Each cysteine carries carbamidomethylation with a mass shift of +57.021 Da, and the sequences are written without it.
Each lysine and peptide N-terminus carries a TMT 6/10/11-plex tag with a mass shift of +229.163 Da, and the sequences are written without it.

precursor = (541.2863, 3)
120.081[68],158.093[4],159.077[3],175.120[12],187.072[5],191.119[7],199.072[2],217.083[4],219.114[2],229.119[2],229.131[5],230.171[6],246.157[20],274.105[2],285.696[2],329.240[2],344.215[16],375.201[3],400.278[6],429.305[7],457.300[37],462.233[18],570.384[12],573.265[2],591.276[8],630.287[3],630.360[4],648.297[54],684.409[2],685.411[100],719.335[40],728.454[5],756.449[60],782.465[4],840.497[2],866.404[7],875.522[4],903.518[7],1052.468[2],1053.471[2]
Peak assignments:
175.120  y1 +R
246.157  y2 +A
375.201  y3 +Q(deam)
462.233  y4 +S
591.276  y5 +E
648.297  y6 +G
719.335  y7 +A
866.404  y8 +F
1052.468  y10 +DA
344.215  b1 +N
457.300  b2 +L
570.384  b3 +L
685.411  b4 +D
756.449  b5 +A
903.518  b6 +F
158.093  y1-NH3
229.131  y2-NH3
573.265  y5-H2O
630.287  y6-H2O
429.305  a2
728.454  a5
875.522  a6
159.077  int(DA-CO)
187.072  int(DA)
191.119  int(AF-CO)
199.072  int(ES-H2O)
217.083  int(ES)
219.114  int(AF)
229.119  int(LD)
274.105  int(GES)
120.081  Imm-F
230.171  tag ion
1053.471  y10 13C
Putative IDs: {"NLLDAFAGESQ(deam)AR": 0.99}
Formula: C67[13C]4H113N18[15N]O24
Matched intensity: 96%
Backbone bonds with an ion: 12 of 12
Protein's organism: Desulfitobacterium hafniense

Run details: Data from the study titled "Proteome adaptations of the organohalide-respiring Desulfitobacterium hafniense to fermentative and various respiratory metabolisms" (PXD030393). The origin of the sample is Desulfitobacterium hafniense DCB-2. Sample conditions: strain: DCB-2; material: cells; extract: OFF-Gel peptide fraction; fraction: 01. Protease for the digest: trypsin. Recorded with HCD fragmentation (instrument: Orbitrap Fusion Lumos).